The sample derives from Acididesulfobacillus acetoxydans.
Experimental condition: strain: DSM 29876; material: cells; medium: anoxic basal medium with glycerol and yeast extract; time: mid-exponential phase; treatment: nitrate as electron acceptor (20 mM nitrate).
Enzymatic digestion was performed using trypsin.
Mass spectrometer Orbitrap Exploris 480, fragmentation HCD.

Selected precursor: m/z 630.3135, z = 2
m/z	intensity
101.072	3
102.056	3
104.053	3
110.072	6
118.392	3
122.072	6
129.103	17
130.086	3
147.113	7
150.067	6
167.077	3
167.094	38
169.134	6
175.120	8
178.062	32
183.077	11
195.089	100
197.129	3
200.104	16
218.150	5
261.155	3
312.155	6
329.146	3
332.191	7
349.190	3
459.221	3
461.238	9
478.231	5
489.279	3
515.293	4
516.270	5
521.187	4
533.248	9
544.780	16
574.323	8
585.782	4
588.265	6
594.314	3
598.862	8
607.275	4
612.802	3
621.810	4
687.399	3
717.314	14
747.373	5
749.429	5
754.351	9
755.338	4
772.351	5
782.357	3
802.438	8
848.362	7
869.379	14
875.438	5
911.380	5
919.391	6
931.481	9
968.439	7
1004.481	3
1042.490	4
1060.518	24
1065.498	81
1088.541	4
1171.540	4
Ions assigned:
y1 +K 147.113
y3 +GG 261.155
y4 +A 332.191
y5 +E 461.238
y6 +L 574.323
y7 +L 687.399
y8 +D 802.438
y9 +E 931.481
y10 +E 1060.518
b2 +AQ 200.104
b3 +E 329.146
y1-18 129.103
y1-17 130.086
y10-18 1042.490
y11-17 1171.540
y11-18^2 585.782
b2-17 183.077
b7-17 782.357
imm. Q 101.072
imm. E 102.056
What it could be:
- AQEEDLLEAGGK | 99%
Mods: none
Calculated monoisotopic mass: 1258.6041 Da
Mass error: +6.6 ppm
Bond coverage: 9 of 11
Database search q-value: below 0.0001
Source protein: Chromosome partition protein Smc (smc, A0A8S0WHI2)
Position in protein: 1015-1026
Organism: Acididesulfobacillus acetoxydans
Observed mass: 1258.612 Da
Order not fixed by the main ion series: A1-Q2